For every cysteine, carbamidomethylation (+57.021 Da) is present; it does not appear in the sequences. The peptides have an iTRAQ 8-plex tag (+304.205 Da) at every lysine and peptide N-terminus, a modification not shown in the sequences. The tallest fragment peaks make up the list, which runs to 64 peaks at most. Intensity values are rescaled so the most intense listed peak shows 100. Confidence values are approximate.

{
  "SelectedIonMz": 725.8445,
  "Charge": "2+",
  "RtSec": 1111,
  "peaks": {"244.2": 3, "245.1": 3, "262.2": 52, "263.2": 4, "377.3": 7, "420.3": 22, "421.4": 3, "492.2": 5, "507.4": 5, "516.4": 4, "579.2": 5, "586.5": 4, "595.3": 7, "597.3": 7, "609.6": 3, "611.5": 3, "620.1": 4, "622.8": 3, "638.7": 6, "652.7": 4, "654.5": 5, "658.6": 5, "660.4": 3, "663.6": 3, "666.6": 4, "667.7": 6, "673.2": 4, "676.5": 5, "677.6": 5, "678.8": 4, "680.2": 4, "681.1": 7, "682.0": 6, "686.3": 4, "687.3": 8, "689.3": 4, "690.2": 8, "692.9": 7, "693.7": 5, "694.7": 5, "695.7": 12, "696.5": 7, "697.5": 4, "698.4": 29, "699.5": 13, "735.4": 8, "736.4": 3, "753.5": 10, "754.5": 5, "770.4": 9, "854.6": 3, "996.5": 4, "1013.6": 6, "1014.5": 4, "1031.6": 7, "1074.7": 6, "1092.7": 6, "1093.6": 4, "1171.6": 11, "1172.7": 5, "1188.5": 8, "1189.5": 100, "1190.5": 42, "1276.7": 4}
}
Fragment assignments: 262.2 y2 +SR, 377.3 y3 +D, 597.3 y5 +GY, 753.5 y6 +R, 1031.6 y8 +YD, 516.4 y8²⁺, 420.3 b1 +D, 698.4 b3 +YD, 854.6 b4 +R, 1074.7 b6 +GY, 1189.5 b7 +D, 1276.7 b8 +S, 244.2 y2-H2O, 579.2 y5-H2O, 735.4 y6-H2O, 1171.6 b7-H2O, 421.4 b1 isotope, 699.5 b3 isotope, 754.5 y6 isotope, 1190.5 b7 isotope
Putative IDs: {"DYDRGYDSR": 0.99}
Theoretical neutral mass: 1449.6791 Da; Explained intensity: 60%; Bond coverage: 6 of 8; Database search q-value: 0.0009; From protein: Eukaryotic translation initiation factor 4B (Eif4b, Q5RKG9); Measured neutral mass: 1449.674 Da

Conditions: Sample from Rattus rattus. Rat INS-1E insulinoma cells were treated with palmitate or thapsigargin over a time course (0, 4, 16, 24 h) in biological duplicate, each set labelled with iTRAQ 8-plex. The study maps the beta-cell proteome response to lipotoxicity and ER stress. Recorded for this sample: material: INS-1E insulinoma cells; strain: INS-1E. Peptides were produced with trypsin as the protease. How were the spectra acquired? On LTQ Orbitrap Velos, using CID. MS2 resolution: low (0.5 m/z tolerance).